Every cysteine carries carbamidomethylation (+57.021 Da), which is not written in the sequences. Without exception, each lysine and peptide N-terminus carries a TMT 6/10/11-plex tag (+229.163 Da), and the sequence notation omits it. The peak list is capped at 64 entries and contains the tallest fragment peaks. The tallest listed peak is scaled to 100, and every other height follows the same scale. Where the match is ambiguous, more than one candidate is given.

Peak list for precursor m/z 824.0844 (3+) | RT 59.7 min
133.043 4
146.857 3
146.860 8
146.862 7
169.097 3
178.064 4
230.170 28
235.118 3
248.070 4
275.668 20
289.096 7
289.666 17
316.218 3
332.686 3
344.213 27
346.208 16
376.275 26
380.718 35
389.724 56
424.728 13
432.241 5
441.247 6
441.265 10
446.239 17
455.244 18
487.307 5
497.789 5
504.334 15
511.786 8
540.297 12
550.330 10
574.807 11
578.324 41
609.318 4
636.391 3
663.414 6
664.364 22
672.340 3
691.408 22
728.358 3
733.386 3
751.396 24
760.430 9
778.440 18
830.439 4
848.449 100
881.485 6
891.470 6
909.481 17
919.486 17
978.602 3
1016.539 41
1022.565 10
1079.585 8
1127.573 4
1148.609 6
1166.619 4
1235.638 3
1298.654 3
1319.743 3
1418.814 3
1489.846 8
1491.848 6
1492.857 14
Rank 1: NPHLSMLGSCQPAPSCQK
ID confidence: firm
Modifications: only the fixed ones
Molecular formula: C98[13C]8H174N28[15N]2O31S3
Error: -0.8 ppm
Cleavages seen: 16 of 17
Protein: Integrin beta-7 (ITGB7, P26010)
Position in protein: 36-53
Observed mass: 2469.231 Da
Order taken from the database: C10-Q11
Annotation:
Imm-C(cam)	133.043
PA internal	169.097
whole tag	230.170
PH internal	235.118
SC internal	248.070
CQ internal	289.096
b3++	289.666
a1	316.218
y3++	332.686
b1	344.213
b4++	346.208
y1	376.275
b5-H2O++	380.718
b5++	389.724
y5++	424.728
b2	441.265
b6-H2O++	446.239
b6++	455.244
y2-NH3	487.307
y2	504.334
b7++	511.786
b8++	540.297
a3	550.330
b9-H2O++	574.807
b3	578.324
a4	663.414
y3	664.364
b4	691.408
y4-H2O	733.386
y4	751.396
b5-H2O	760.430
b5	778.440
y5-H2O	830.439
y5	848.449
a6	881.485
b6-H2O	891.470
b6	909.481
y6	919.486
y7	1016.539
b7	1022.565
b8	1079.585
y8-NH3	1127.573
b9-H2O	1148.609
b9	1166.619
prec++	1235.638

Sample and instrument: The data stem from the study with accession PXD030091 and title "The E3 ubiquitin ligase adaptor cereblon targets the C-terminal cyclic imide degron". The study's record names Homo sapiens and Bos taurus. Conditions of this sample: strain: MM.1S; material: cells. Protein digestion was performed with trypsin. Note that the data were acquired on Orbitrap Fusion Lumos with HCD fragmentation.